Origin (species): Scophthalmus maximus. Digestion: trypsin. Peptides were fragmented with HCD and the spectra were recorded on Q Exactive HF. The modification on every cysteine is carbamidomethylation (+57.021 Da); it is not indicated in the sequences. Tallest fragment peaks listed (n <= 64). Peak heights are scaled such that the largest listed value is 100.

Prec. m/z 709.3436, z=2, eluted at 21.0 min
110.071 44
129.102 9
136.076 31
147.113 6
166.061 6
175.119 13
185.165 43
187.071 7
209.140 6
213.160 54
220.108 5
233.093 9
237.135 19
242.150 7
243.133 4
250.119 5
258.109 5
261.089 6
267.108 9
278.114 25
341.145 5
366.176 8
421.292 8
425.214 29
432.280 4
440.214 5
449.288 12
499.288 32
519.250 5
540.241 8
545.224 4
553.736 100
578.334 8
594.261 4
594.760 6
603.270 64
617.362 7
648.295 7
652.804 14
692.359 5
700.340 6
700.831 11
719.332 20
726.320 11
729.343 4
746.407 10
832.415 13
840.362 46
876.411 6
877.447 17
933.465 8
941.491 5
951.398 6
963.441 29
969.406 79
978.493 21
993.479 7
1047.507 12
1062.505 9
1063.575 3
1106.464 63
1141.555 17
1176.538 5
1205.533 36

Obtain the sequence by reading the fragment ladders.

Since the precursor at m/z 709.3436 has charge 2+, its neutral mass is 1416.673 Da.

In the y series, reading runs from the C-terminus and begins at water plus a proton (19.018):
y1 175.119: +156.101 = R
y3 425.214: +250.095 = a mass that would fit S + Y
y4 540.241: +115.027 = D
y5 726.320: +186.079 = W
y6 840.362: +114.042 = N
y7 969.406: +129.044 = E
y8 1106.464: +137.058 = H
y9 1205.533: +99.069 = V
The whole peptide (MH+) lies 212.15 above the last y ion, matching a mass that would fit L/I + V

From a start of one proton (1.007), the b ions read from the N-terminal end:
b2 213.160: +212.153 = a mass that would fit L/I + V
b4 449.288: +236.128 = a mass that would fit H + V
b5 578.334: +129.046 = E
b? 993.479: +415.145 = a stretch of undetermined residues
How far from the last b ion to MH+ minus water? 406.19 = a stretch of undetermined residues

Reading, N- to C-terminus: [212.153]VHENWD[250.095]R (unresolved stretches are given as masses).

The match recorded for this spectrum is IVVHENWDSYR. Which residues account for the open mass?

212.153 Da is IV, whose residues add up to 212.152.
250.095 Da is SY, whose residues add up to 250.095.
Peptide mass: 1416.679 Da (calculated).

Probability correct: 99%
Labelled peaks: 110.071 -> H immonium; 136.076 -> Y immonium; 175.119 -> y1; 185.165 -> a2; 209.140 -> internal VH-CO; 213.160 -> b2; 237.135 -> internal VH; 267.108 -> internal HE; 366.176 -> internal VHE; 421.292 -> a4; 425.214 -> y3; 449.288 -> b4; 540.241 -> y4; 545.224 -> y8-NH3++; 553.736 -> y8++; 578.334 -> b5; 594.261 -> y9-H2O++; 594.760 -> y9-NH3++; 603.270 -> y9++; 652.804 -> y10++; 700.340 -> precursor-H2O++; 700.831 -> precursor-NH3++; 726.320 -> y5; 840.362 -> y6; 951.398 -> y7-H2O; 969.406 -> y7; 993.479 -> b8; 1062.505 -> b9-H2O; 1106.464 -> y8; 1205.533 -> y9